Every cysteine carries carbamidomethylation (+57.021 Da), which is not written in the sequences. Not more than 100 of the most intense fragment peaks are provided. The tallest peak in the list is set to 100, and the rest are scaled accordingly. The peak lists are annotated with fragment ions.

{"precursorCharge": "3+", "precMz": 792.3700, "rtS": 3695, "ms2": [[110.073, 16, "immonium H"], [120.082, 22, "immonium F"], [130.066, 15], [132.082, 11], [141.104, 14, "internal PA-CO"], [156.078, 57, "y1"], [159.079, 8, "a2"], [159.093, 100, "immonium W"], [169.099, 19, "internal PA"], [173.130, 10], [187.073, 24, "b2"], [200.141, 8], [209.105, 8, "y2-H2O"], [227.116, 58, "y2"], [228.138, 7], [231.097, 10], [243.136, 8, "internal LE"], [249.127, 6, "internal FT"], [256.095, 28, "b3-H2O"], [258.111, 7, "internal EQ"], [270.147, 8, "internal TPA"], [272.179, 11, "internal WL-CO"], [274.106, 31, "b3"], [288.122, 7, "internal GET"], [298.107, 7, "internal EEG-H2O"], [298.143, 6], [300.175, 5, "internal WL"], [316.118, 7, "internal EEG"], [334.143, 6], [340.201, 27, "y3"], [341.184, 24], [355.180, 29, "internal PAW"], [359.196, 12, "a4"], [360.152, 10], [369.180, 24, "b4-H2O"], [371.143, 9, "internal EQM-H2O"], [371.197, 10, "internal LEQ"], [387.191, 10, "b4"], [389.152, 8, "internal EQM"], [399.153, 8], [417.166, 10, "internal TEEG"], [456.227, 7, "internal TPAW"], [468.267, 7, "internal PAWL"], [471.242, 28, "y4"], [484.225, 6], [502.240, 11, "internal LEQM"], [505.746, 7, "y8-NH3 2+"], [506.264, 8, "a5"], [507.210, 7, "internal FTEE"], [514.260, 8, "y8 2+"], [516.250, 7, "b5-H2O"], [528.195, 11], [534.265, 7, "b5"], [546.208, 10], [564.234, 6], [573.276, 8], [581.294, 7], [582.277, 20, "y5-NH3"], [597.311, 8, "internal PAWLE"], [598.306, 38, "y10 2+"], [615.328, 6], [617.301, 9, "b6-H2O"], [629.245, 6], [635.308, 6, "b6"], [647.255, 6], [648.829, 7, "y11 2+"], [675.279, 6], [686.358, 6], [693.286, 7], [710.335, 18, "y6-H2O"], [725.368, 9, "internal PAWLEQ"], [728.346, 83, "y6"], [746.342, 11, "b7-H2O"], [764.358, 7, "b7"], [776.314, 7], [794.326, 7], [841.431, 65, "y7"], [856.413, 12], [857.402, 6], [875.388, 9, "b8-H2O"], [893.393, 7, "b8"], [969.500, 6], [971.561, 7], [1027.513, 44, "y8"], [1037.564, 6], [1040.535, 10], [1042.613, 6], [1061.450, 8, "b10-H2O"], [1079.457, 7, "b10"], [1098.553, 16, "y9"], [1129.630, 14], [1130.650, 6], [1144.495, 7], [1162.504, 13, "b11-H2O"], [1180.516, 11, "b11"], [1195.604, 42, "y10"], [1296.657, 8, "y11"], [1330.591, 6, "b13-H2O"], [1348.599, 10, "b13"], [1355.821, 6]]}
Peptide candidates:
1. ADSIFTEEGETPAWLEQMIAH: high, 99%
PTMs: none
Cleavages seen: 17 of 20
From protein: Negative elongation factor C/D (NELFCD, Q8IXH7)
Taxon: Homo sapiens
Order not shown by the fragments: A1-D2, G9-E10, E16-Q17

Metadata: The sample comes from Homo sapiens. Fragmentation type: HCD.